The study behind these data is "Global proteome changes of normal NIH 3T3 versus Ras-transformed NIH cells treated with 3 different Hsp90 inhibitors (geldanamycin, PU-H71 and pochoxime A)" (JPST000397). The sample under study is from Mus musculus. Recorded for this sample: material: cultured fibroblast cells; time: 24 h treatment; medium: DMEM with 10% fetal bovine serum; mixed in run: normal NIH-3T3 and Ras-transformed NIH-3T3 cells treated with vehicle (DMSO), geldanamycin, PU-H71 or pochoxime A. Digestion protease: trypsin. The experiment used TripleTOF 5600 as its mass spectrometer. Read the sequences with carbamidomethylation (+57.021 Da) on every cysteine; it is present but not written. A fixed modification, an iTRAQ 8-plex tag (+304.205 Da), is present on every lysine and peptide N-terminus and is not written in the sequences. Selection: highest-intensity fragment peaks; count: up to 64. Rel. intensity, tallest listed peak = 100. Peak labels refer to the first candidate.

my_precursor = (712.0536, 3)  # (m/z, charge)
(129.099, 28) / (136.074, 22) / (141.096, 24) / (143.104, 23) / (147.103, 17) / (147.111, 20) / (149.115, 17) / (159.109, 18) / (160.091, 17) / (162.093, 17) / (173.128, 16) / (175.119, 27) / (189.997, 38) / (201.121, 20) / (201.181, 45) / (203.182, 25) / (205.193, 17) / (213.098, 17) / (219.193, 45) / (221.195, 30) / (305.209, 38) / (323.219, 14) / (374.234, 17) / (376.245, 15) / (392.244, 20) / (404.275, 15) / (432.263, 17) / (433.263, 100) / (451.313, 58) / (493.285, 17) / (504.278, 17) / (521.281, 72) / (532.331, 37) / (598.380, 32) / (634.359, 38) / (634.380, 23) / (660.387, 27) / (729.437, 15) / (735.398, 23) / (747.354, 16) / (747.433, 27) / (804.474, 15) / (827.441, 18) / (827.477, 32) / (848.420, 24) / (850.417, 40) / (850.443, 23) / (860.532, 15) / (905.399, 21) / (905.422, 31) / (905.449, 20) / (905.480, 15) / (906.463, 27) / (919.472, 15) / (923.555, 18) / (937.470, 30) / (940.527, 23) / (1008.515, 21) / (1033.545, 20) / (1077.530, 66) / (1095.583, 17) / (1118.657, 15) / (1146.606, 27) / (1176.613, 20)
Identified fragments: y1 +K (451.31), y2 +F (598.38), y4 +DN (827.44), y5 +L (940.53), b1 +S (392.24), b2 +E (521.28), b3 +L (634.38), b4 +T (735.40), b5 +D (850.44), b6 +S (937.47), b7 +A (1008.52), b6-H2O (919.47), b8-H2O (1077.53), b9-H2O (1176.61), a2 (493.29), tag ion (305.21)
Interpretation: SELTDSASVLDNFK - very high
Modifications: only the fixed ones; Intensity explained: 30%; Bond coverage: 11 of 13; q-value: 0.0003; Protein: Striatin (Strn, O55106); Species: Mus musculus; Residues whose order the peaks leave open: S8-V9, D11-N12